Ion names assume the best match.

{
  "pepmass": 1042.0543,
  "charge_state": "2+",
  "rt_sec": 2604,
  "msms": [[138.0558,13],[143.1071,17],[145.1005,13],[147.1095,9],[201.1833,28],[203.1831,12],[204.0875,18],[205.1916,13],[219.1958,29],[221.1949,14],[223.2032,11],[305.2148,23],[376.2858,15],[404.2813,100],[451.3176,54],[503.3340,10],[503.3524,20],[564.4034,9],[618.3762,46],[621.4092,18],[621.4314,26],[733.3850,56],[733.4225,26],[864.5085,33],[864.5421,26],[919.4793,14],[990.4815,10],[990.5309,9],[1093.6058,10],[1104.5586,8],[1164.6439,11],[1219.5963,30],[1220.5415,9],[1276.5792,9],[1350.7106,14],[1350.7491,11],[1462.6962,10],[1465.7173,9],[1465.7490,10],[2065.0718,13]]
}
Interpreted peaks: 451.3176 (y1), 564.4034 (y2), 621.4314 (y3), 864.5085 (y5), 1093.6058 (y7), 1164.6439 (y8), 1350.7106 (y9), 1465.7490 (y10), 733.3850 (y10++), 404.2813 (b1), 503.3524 (b2), 618.3762 (b3), 919.4793 (b5), 990.5309 (b6), 1104.5586 (b7), 1219.5963 (b8), 1462.6962 (b10), 376.2858 (a1), 305.2148 (tag ion)
Top candidate: (+304.21)-VVDDWANDGWGLK(+304.21)
Confidence: 0.99
Mods: an iTRAQ 8-plex tag on the N-terminus and an iTRAQ 8-plex tag on K13
Explained intensity: 61%
Backbone bonds with an ion: 11 of 12
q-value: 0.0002
Organism: Felis catus
Stretches of unproven order: G9-W10

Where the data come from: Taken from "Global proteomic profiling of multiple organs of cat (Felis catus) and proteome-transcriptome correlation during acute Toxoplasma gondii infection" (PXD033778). The biological material was derived from Felis catus. Recorded for this sample: time: 7 days post-infection. The protein sample was treated with trypsin for digestion. The experiment used TripleTOF 5600 as its mass spectrometer.